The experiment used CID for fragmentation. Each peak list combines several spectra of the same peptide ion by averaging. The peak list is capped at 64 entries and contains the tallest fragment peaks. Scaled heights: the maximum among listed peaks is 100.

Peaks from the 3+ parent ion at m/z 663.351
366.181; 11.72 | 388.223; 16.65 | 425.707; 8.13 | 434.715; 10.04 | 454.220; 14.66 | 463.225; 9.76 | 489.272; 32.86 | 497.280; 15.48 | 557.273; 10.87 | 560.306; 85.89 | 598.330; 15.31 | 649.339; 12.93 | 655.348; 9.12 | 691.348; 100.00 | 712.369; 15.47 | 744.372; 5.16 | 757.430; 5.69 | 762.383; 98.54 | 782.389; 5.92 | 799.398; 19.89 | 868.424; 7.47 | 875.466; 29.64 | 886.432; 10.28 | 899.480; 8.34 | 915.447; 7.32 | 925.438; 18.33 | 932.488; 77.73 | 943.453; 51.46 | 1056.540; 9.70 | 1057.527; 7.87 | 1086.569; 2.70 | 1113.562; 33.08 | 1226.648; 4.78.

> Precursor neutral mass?
That works out to 1987.031 Da: (m/z − 1.00728) × 3.

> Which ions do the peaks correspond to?
388.223,y4
489.272,y5
560.306,y6
691.348,y7
762.383,y8
875.466,y9
932.488,y10
497.280,b4
598.330,b5
655.348,b6
712.369,b7
799.398,b8
886.432,b9
943.453,b10
1056.540,b11
1113.562,b12
1226.648,b13
649.339,b14++
744.372,y8-H2O
868.424,b9-H2O
434.715,b9-H2O++
925.438,b10-H2O
463.225,b10-H2O++
915.447,a10
1057.527,b11 iso1

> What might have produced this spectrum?
HVFITGGSSGIGLAMATAAAR
Confidence in the match: very strong

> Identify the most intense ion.
m/z 691.348, ion y7, the last 7 residues (MATAAAR), charge 1+.

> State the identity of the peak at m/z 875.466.
m/z: 875.466 | Ion: y9 | Description: the last 9 residues (LAMATAAAR), charge 1+